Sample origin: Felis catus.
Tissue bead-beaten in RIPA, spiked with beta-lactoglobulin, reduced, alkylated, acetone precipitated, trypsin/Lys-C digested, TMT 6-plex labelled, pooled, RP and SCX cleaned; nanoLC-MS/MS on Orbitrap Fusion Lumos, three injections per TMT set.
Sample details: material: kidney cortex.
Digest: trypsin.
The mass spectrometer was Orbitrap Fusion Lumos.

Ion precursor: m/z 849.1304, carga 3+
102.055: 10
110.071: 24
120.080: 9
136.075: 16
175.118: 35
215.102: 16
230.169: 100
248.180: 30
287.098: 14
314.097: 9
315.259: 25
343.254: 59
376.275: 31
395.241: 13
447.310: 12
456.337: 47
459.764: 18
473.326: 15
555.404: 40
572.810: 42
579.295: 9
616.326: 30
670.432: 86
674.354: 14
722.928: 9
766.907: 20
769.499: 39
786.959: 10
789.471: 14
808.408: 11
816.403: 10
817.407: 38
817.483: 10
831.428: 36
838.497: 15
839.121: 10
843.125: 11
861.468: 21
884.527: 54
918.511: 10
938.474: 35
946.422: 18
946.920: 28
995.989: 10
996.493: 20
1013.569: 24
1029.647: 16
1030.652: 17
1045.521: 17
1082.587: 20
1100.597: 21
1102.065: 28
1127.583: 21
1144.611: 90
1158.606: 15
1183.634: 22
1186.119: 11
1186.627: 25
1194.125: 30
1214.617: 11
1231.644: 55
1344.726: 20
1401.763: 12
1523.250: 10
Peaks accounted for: 230.17 cleaved tag; 1144.61 y7; 670.43 b4; 343.25 b1; 1231.64 y8; 884.53 b6; 456.34 b2; 572.81 y7 2+; 555.40 b3; 769.50 b5; 831.43 y12 2+; 938.47 y14 2+; 175.12 y1; 616.33 y8 2+; 1102.07 y17 2+; 315.26 a1; 1013.57 b7; 1183.63 b9-H2O; 1127.58 y7-NH3; 1100.60 b8; 996.49 y15 2+ 13C; 1344.73 y9; 766.91 y11 2+; 1082.59 b8-H2O; 459.76 y5 2+; 1045.52 y16 2+; 215.10 int VD; 789.47 y4; 395.24 y4 2+; 1401.76 b11; 1214.62 y8-NH3; 843.13 p-H2O 3+; 995.99 y15 2+; 102.06 imm. E; 918.51 y5
Proposed sequence: (tmt)-LLVDVDESTLSPEEQK(tmt)ER - secure
Elemental formula: C104[13C]8H187N25[15N]2O39; Calculated monoisotopic mass: 2544.3689 Da; Intensity explained: 70%; Backbone bonds with an ion: 14 of 17; Order not shown by the fragments: P12-E13, Q15-E17